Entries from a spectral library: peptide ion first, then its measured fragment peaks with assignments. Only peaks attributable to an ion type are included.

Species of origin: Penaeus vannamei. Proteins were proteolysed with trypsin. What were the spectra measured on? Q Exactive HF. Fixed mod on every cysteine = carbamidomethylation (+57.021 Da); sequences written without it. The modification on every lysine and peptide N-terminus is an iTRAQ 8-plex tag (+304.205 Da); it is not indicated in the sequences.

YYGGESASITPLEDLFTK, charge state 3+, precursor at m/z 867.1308
136.075; 20 (immonium Y)
183.149; 63 (internal-PL-CO)
201.125; 16 (internal-SI)
211.144; 49 (internal-PL)
215.139; 25 (internal-IT)
302.172; 15 (internal-SIT)
340.186; 38 (internal-PLE)
451.315; 100 (y1)
455.213; 82 (internal-PLED)
468.274; 61 (b1)
552.364; 90 (y2)
631.338; 28 (b2)
633.866; 17 (y8 2+)
688.360; 13 (b3)
699.433; 80 (y3)
745.386; 13 (b4)
812.520; 27 (y4)
874.425; 45 (b5)
927.544; 29 (y5)
961.456; 27 (b6)
1032.493; 33 (b7)
1056.582; 24 (y6)
1101.510; 58 (b8-H2O)
1119.523; 47 (b8)
1214.598; 22 (b9-H2O)
1232.604; 21 (b9)
1266.725; 45 (y8)
1315.647; 23 (b10-H2O)
1333.653; 31 (b10)
Assignment confidence: 0.99

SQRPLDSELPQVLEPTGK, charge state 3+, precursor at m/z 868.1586
198.124; 5 (internal-PQ-CO)
226.119; 40 (internal-PQ)
325.187; 29 (internal-PQV)
353.722; 19 (y4 2+)
438.271; 8 (internal-LPQV)
451.315; 26 (y1)
501.288; 20 (b6 2+)
508.339; 21 (y2)
567.317; 8 (internal-PQVLE)
665.867; 48 (b9 2+)
706.439; 100 (y4)
714.393; 15 (b10 2+)
778.423; 74 (b11 2+)
817.468; 14 (y5-H2O)
827.958; 29 (b12 2+)
835.483; 19 (y5)
884.505; 11 (b13 2+)
948.566; 21 (y6)
949.022; 9 (b14 2+)
1001.567; 14 (b6)
1217.641; 20 (b8)
1272.743; 7 (y9)
1302.730; 11 (a9)
1330.727; 32 (b9)
Assignment confidence: 0.99

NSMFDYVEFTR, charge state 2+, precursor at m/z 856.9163
136.076; 22 (immonium Y)
158.093; 12 (y1-NH3)
175.119; 55 (y1)
249.123; 7 (internal-FT)
259.140; 21 (y2-NH3)
276.166; 11 (y2)
305.209; 8 (tag ion)
391.258; 7 (a1)
406.210; 13 (y3-NH3)
419.253; 63 (b1)
423.234; 40 (y3)
478.289; 9 (a2)
488.276; 9 (b2-H2O)
506.285; 21 (b2)
552.281; 13 (y4)
609.331; 8 (a3)
619.316; 8 (b3-H2O)
637.325; 15 (b3)
651.345; 12 (y5)
784.392; 9 (b4)
814.409; 100 (y6)
848.409; 23 (p-NH3 2+)
882.392; 6 (b5-NH3)
899.422; 50 (b5)
912.403; 5 (y7-NH3)
929.437; 17 (y7)
1062.485; 23 (b6)
1076.499; 23 (y8)
1161.559; 13 (b7)
1207.545; 18 (y9)
1290.595; 13 (b8)
1294.575; 30 (y10)
Assignment confidence: 0.99

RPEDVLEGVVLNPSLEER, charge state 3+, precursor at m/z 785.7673
157.097; 3 (internal-GV)
175.119; 15 (y1)
185.165; 3 (internal-VL-CO)
213.159; 4 (internal-VL)
228.134; 3 (internal-LN)
304.161; 13 (y2)
365.687; 8 (y6 2+)
401.720; 30 (b4 2+)
451.253; 16 (b5 2+)
461.312; 5 (b1)
507.796; 22 (b6 2+)
546.287; 3 (y4)
572.317; 24 (b7 2+)
600.828; 100 (b8 2+)
633.318; 6 (y5)
650.362; 41 (b9 2+)
699.896; 14 (b10 2+)
713.345; 5 (y6-NH3)
730.372; 49 (y6)
802.432; 11 (b4)
827.392; 4 (y7-NH3)
844.414; 31 (y7)
901.502; 10 (b5)
957.498; 32 (y8)
1014.583; 6 (b6)
1056.567; 20 (y9)
1143.631; 6 (b7)
1155.622; 3 (y10)
1200.649; 19 (b8)
1212.656; 8 (y11)
1271.720; 5 (a9)
1299.722; 9 (b9)
1341.694; 4 (y12)
1398.784; 3 (b10)
Assignment confidence: 0.99